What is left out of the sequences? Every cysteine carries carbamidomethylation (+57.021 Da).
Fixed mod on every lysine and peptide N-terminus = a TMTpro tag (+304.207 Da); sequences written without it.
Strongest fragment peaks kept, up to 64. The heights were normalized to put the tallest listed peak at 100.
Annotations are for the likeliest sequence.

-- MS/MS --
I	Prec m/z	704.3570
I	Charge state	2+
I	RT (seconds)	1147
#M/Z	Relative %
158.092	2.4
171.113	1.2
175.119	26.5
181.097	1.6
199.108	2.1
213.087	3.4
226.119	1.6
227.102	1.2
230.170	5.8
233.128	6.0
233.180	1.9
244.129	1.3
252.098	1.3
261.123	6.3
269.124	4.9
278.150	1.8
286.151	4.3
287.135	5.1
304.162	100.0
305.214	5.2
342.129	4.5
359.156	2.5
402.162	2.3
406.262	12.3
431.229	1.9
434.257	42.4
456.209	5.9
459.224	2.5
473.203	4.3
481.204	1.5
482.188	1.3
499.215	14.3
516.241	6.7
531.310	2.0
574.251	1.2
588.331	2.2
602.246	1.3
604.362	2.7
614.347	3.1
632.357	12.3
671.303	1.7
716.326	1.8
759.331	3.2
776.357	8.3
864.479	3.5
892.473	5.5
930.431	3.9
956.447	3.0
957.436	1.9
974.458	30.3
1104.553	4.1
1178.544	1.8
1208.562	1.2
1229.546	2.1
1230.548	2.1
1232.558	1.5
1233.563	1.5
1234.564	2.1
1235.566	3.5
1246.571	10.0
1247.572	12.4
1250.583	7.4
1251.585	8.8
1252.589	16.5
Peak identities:
175.12	y1
304.16	y2
516.24	y4
776.36	y6
974.46	y8
434.26	b1
531.31	b2
632.36	b3
892.47	b5
1104.55	b7
158.09	y1-17
286.15	y2-18
287.14	y2-17
402.16	y3-17
499.22	y4-17
759.33	y6-17
956.45	y8-18
957.44	y8-17
614.35	b3-18
406.26	a1
604.36	a3
864.48	a5
171.11	internal-PT-28
181.10	internal-PT-18
199.11	internal-PT
213.09	internal-PD
233.13	internal-PY-28
261.12	internal-PY
342.13	internal-PDE
459.22	internal-PTPY
473.20	internal-PYPD
602.25	internal-PYPDE
671.30	internal-PTPYPD
305.21	cleaved tag
Match: EPTPYPDER
Match confidence: firm
Modified residues: only the fixed ones
Molecular formula: C56[13C]7H95N13[15N]2O21
Monoisotopic mass: 1406.7002 Da
Precursor error: -0.6 ppm
Share of listed intensity explained: 75%
Backbone bonds with an ion: 6 of 8
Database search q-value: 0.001
Precursor neutral mass: 1406.699 Da
Order not fixed by the main ion series: P4-Y5, P6-D7

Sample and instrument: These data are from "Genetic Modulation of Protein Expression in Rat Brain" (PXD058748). Organism(s): Rattus norvegicus. Sample conditions: material: whole brain. Digestion protease: trypsin. The fragmentation method was HCD, and the measurements were made on Orbitrap Fusion.